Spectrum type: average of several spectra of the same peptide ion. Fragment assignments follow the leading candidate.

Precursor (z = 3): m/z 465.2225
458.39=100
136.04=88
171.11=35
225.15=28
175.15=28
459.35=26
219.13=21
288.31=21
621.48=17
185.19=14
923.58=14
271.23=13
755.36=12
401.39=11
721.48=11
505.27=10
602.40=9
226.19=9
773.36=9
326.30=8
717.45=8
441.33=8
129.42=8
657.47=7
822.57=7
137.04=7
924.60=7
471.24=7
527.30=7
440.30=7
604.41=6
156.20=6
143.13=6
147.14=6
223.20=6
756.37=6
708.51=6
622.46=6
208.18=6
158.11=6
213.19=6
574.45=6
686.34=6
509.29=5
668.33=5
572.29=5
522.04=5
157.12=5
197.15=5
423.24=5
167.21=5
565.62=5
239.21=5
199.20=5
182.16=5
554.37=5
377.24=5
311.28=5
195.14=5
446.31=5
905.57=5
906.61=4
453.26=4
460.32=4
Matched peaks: 175.15 = y1; 288.31 = y2; 401.39 = y3; 458.39 = y4; 621.48 = y5; 311.28 = y5^2; 708.51 = y6; 822.57 = y7; 923.58 = y8; 574.45 = y10^2; 471.24 = b4; 572.29 = b5; 686.34 = b6; 773.36 = b7; 271.23 = y2-NH3; 441.33 = y4-NH3; 604.41 = y5-NH3; 905.57 = y8-H2O; 668.33 = b6-H2O; 755.36 = b7-H2O; 219.13 = a2; 136.04 = immonium Y; 459.35 = y4 isotope; 622.46 = y5 isotope; 924.60 = y8 isotope
Sequence: DMSHTNSYGLIR (very strong)
Chemical formula: C58H92N18O20S; Intensity explained: 59%; Order not fixed by the main ion series: D1-M2, S3-H4

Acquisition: Sampled organism(s): Zea mays. The method of fragmentation was HCD. Fragment m/z values are accurate only to about 0.5.